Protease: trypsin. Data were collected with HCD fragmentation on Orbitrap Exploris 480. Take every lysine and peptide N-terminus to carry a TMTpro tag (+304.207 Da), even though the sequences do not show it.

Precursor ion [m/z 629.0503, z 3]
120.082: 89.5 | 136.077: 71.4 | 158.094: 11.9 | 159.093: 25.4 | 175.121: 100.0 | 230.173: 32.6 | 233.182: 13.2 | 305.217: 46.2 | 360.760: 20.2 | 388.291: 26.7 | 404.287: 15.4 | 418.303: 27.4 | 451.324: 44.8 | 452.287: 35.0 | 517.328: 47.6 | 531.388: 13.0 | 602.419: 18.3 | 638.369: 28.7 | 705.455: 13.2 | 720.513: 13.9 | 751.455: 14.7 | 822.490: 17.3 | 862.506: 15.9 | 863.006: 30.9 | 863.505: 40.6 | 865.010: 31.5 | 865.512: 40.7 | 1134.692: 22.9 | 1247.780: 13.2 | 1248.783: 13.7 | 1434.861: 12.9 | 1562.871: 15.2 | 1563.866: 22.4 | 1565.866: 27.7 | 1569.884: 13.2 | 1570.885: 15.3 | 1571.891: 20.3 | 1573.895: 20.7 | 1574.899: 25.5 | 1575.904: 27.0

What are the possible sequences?
FWLAVEDLKR
Confidence: 0.99

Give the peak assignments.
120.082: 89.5 immonium F | 136.077: 71.4 unknown | 158.094: 11.9 y1-NH3 | 159.093: 25.4 immonium W | 175.121: 100.0 y1 | 230.173: 32.6 unknown | 233.182: 13.2 unknown | 305.217: 46.2 cleaved tag | 360.760: 20.2 y3^2 | 388.291: 26.7 unknown | 404.287: 15.4 unknown | 418.303: 27.4 unknown | 451.324: 44.8 unknown | 452.287: 35.0 b1 | 517.328: 47.6 unknown | 531.388: 13.0 unknown | 602.419: 18.3 unknown | 638.369: 28.7 b2 | 705.455: 13.2 unknown | 720.513: 13.9 y3 | 751.455: 14.7 b3 | 822.490: 17.3 b4 | 862.506: 15.9 unknown | 863.006: 30.9 unknown | 863.505: 40.6 unknown | 865.010: 31.5 unknown | 865.512: 40.7 unknown | 1134.692: 22.9 y7 | 1247.780: 13.2 y8 | 1248.783: 13.7 y8 iso1 | 1434.861: 12.9 unknown | 1562.871: 15.2 unknown | 1563.866: 22.4 unknown | 1565.866: 27.7 unknown | 1569.884: 13.2 unknown | 1570.885: 15.3 unknown | 1571.891: 20.3 unknown | 1573.895: 20.7 unknown | 1574.899: 25.5 unknown | 1575.904: 27.0 unknown

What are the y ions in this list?
y1, y3, y7 and y8.

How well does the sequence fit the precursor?
m/z calculated: 629.0446. Resulting error: +9.1 ppm.

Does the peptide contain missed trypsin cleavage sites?
1 missed, following K9.